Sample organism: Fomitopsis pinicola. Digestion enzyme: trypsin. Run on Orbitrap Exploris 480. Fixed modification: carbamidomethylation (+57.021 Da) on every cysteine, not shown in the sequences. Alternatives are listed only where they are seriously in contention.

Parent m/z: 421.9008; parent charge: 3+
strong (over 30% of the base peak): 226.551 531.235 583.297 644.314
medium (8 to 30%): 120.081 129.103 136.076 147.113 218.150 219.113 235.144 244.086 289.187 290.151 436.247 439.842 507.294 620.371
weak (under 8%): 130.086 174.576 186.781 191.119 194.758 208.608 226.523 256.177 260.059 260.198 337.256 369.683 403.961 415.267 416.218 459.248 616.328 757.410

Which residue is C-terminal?
K = lysine.

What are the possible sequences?
  RVCDLLAFAAK	near certain

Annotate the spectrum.
147.11  y1 +K
218.15  y2 +A
289.19  y3 +A
507.29  y5 +AF
620.37  y6 +L
256.18  b2 +RV
208.61  b3++ +C
531.24  b4 +D
644.31  b5 +L
757.41  b6 +L
129.10  y1-H2O
130.09  y1-NH3
120.08  b2-NH3++
616.33  a5
290.15  internal AFA

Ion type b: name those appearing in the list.
b2, b3, b4, b5 and b6.

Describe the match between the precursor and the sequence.
0.0 ppm, based on a calculated m/z of 421.9008.

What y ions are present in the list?
y1, y2, y3, y5 and y6.

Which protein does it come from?
Glyceraldehyde-3-phosphate dehydrogenase (FOMPIDRAFT_1024445, S8FB90, Fomitopsis schrenkii), residues 322 to 332.